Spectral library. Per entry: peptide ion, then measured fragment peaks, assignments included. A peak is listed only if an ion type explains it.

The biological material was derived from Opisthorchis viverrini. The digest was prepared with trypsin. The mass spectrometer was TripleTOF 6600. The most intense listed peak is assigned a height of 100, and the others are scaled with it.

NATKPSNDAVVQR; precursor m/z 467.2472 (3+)
158.092 = 48.4 a2
175.118 = 6.1 y1
186.086 = 35.1 b2
230.150 = 13.3 internal TK
251.158 = 7.8 y4(2+)
303.178 = 22.8 y2
402.244 = 100.0 y3
414.158 = 12.2 internal PSND
436.217 = 6.3 y8-17(2+)
450.219 = 14.2 b9(2+)
501.309 = 95.4 y4
572.347 = 28.1 y5
599.313 = 6.9 b6
687.370 = 11.8 y6
696.325 = 6.3 b7-17
713.369 = 5.7 b7
810.379 = 8.5 b8-18
811.367 = 15.4 b8-17
828.385 = 23.9 b8
882.387 = 8.9 b9-17
980.478 = 13.3 b10-18
985.506 = 47.3 y9
1113.582 = 12.9 y10
1214.646 = 96.8 y11
1285.676 = 32.1 y12
How sure: confident, 99%